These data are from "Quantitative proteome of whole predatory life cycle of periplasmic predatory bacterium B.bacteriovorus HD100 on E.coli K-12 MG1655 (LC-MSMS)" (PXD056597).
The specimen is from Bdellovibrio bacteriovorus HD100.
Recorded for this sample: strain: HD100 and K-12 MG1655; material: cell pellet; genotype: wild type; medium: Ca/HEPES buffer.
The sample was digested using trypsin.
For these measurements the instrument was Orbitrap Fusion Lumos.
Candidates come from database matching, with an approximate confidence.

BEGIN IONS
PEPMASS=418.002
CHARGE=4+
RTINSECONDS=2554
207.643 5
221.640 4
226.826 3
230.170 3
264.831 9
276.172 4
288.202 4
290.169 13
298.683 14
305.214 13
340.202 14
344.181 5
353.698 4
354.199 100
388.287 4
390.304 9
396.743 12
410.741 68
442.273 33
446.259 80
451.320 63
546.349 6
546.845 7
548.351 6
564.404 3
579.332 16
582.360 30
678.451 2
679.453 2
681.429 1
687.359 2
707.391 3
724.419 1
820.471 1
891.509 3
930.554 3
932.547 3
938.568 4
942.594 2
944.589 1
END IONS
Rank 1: [TMTpro]-HHQLAPVMK[TMTpro]
Reliability: confident
Modified residues: a TMTpro tag on the N-terminus and a TMTpro tag on K9; Calculated monoisotopic mass: 1667.9791 Da; Intensity explained: 76%; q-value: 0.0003; Stretches of unproven order: none
Annotated peaks:
  221.640 b1²⁺
  290.169 b2²⁺
  305.214 cleaved tag
  354.199 b3²⁺
  410.741 b4²⁺
  442.273 b1
  446.259 b5²⁺
  451.320 y1
  579.332 b2
  582.360 y2
  681.429 y3
  707.391 b3
  820.471 b4
  891.509 b5